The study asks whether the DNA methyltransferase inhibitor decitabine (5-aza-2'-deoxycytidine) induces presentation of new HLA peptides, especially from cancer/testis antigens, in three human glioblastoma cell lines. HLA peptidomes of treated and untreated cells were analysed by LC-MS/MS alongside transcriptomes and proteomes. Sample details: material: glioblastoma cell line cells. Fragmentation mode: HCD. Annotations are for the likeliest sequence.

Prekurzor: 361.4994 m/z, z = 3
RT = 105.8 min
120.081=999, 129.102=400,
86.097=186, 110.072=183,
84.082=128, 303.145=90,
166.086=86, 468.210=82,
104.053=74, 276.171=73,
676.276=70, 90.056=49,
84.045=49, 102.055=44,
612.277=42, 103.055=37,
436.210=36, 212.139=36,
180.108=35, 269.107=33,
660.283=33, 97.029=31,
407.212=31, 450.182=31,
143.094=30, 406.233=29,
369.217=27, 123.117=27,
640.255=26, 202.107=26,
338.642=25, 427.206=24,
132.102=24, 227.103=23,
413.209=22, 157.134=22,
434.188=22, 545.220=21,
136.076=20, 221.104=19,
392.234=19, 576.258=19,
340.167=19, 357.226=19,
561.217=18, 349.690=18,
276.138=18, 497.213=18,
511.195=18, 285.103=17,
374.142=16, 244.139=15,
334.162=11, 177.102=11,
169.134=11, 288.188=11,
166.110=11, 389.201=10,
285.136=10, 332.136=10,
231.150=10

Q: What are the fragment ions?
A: 84.045 [immonium E-H2O] | 84.082 [immonium K-NH3] | 102.055 [immonium E] | 104.053 [immonium M] | 110.072 [immonium H] | 120.081 [immonium F] | 166.086 [y1] | 227.103 [internal PE] | 276.171 [b2] | 285.103 [internal M[+15.9949]H] | 285.136 [y2-H2O] | 303.145 [y2] | 338.642 [y5^2+] | 340.167 [parent-CH4SO^3+] | 374.142 [internal PEM[+15.9949]] | 389.201 [b3-H2O] | 407.212 [b3] | 436.210 [y7-CH4SO^2+] | 450.182 [y3] | 468.210 [y7^2+] | 511.195 [internal PEM[+15.9949]H] | 561.217 [y4-H2O] | 612.277 [y5-CH4SO] | 676.276 [y5]

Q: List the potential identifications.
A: FKMPEM[+15.9949]HF (confidence 0.99)

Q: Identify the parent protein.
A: Neuroblast differentiation-associated protein AHNAK (AHNAK, Q09666), residues 1055 to 1062.